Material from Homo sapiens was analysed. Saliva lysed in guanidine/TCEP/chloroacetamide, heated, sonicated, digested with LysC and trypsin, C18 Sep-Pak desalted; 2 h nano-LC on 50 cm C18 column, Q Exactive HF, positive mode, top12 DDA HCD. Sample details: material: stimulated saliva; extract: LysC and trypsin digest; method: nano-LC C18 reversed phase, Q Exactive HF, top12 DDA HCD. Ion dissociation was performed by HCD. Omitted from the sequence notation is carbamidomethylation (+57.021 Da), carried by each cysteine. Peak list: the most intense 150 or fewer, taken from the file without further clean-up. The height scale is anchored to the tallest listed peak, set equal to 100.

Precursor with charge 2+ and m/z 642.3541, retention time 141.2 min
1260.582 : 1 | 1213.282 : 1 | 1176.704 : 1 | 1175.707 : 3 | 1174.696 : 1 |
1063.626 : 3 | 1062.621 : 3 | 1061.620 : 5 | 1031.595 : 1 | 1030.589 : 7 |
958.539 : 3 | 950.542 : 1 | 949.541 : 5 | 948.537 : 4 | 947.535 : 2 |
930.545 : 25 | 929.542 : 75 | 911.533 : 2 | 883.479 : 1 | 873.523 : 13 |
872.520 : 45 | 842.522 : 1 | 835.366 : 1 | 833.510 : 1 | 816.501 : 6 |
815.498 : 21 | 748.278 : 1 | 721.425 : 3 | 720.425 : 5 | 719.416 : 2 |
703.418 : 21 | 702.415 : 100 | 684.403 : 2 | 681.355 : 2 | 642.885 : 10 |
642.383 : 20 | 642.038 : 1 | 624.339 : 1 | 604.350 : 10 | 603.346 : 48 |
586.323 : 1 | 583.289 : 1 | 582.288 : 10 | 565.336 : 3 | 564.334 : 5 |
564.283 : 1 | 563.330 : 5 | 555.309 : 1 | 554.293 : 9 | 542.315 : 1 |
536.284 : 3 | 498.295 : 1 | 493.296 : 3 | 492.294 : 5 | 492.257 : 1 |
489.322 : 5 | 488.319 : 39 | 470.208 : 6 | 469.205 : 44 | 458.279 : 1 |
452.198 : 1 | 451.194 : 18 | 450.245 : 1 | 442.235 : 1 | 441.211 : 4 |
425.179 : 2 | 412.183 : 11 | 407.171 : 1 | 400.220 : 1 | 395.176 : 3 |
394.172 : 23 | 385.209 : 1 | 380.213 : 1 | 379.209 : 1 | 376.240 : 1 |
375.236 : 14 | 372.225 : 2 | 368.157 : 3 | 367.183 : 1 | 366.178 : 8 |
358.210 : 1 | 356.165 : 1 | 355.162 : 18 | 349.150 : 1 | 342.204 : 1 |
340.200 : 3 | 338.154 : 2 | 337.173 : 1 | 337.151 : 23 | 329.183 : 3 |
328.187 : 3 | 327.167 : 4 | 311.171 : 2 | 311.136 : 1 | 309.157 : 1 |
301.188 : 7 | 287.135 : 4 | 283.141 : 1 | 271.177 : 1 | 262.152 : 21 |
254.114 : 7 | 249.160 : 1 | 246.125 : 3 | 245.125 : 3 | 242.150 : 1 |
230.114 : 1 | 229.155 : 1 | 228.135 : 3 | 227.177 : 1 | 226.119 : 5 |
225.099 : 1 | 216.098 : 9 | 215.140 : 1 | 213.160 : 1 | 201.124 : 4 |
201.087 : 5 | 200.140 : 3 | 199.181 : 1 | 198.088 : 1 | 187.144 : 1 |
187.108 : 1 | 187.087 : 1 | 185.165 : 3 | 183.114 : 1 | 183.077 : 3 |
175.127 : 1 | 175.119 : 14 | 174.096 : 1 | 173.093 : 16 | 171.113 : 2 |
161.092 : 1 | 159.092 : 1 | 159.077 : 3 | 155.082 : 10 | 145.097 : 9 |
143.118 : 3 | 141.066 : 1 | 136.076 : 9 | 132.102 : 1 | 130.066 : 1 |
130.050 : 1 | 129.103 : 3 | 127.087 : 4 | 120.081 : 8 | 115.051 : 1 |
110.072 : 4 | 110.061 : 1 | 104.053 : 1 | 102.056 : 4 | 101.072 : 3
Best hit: [-17.0265]-QAATGGIVDLLSR
Posterior probability: 99%
Mods: cyclisation to pyroglutamate on the N-terminus
Precursor error: +4.3 ppm
Intensity explained: 78%
Source protein: Envoplakin (EVPL, Q92817)
Taxon: Homo sapiens
Measured neutral mass: 1282.694 Da
Residues the ladder does not order: Q1-A2
Fragment matches:
ion	m/z
Q immonium	101.072
internal GG	115.051
internal TG-18	141.066
internal GI-28	143.118
internal AT-28	145.097
a2	155.082
internal TG	159.077
internal GI	171.113
internal AT	173.093
internal AT M+1	174.096
y1	175.119
b2	183.077
internal LS-18	183.114
internal IV-28	185.165
internal TGG-18	198.088
internal LL-28	199.181
internal LS	201.124
internal IV	213.160
internal TGG	216.098
a3	226.119
internal LL	227.177
internal GGI	228.135
internal ATG	230.114
y2-17	245.125
b3	254.114
y2	262.152
internal ATGG	287.135
a4	327.167
internal IVD	328.187
internal TGGI	329.183
b4-18	337.151
b4-18 M+1	338.154
internal DLL	342.204
b4	355.162
b4 M+1	356.165
y3-17	358.210
y3	375.236
y3 M+1	376.240
internal GIVD	385.209
b5-18	394.172
b5-18 M+1	395.176
b5	412.183
a6	441.211
b6-18	451.194
b6-18 M+1	452.198
b6	469.205
b6 M+1	470.208
y4	488.319
y4 M+1	489.322
y11-18^2	542.315
a7	554.293
b7-18	564.283
b7	582.288
b7 M+1	583.289
y5-17	586.323
y5	603.346
y5 M+1	604.350
b8	681.355
y6-18	684.403
y6	702.415
y6 M+1	703.418
y7	815.498
y7 M+1	816.501
y8	872.520
y8 M+1	873.523
y9-18	911.533
y9	929.542
y9 M+1	930.545
y10	1030.589
y10 M+1	1031.595